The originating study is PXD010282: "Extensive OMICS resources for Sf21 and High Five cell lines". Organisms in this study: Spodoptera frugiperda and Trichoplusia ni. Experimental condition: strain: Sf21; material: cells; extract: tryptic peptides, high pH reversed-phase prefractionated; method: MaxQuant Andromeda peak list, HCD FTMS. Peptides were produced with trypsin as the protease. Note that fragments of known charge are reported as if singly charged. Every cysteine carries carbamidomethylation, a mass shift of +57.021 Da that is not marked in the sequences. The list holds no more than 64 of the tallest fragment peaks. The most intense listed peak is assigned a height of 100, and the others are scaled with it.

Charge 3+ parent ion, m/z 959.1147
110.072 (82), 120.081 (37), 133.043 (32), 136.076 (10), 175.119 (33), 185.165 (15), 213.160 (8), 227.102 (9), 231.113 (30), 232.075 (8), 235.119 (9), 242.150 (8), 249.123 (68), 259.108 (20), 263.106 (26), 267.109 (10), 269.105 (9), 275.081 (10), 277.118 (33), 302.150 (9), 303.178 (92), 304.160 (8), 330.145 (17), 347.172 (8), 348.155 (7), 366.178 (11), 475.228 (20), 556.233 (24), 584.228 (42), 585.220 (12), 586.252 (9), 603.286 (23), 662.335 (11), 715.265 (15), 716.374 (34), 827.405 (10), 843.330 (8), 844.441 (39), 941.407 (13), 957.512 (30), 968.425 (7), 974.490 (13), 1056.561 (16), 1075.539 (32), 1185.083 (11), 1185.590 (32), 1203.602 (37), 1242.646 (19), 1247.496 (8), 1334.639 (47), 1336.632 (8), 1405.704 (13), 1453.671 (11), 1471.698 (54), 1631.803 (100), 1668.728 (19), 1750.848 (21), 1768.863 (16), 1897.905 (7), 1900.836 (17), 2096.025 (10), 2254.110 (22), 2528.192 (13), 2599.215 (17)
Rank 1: EFACNGTVVEHPEYGEVLQLQGDQR
Confidence in the match: 0.99
Formula: C123H187N35O43S
Precursor mass error: -0.7 ppm
Source protein: Eukaryotic translation initiation factor eIF1 (LOC118278568, A0A2H1W5E9)
Location: 63-87
Species: Spodoptera frugiperda
Neutral mass: 2874.322 Da
Labelled peaks: 1631.80: y14 | 303.18: y2 | 110.07: Imm-H | 249.12: a2 | 120.08: Imm-F | 716.37: y6 | 277.12: b2 | 175.12: y1 | 133.04: Imm-C(cam) | 957.51: y8 | 603.29: y5 | 2254.11: y20 | 1750.85: y15-18 | 475.23: y4 | 259.11: b2-18 | 1242.65: y11 | 2599.22: y23 | 330.15: b3-18 | 1900.84: b17-18 | 1768.86: y15 | 185.17: int(VL-28) | 2528.19: y22 | 1405.70: y12 | 366.18: int(VEH) | 2096.03: y18 | 827.41: y7-17 | 267.11: int(EH) | 136.08: Imm-Y | 275.08: int(CN) | 227.10: int(PE) | 302.15: y5^2 | 586.25: y5-17 | 235.12: int(HP) | 213.16: int(VL) | 232.08: int(AC) | 242.15: int(LQ) | 1897.91: y16 | 348.16: b3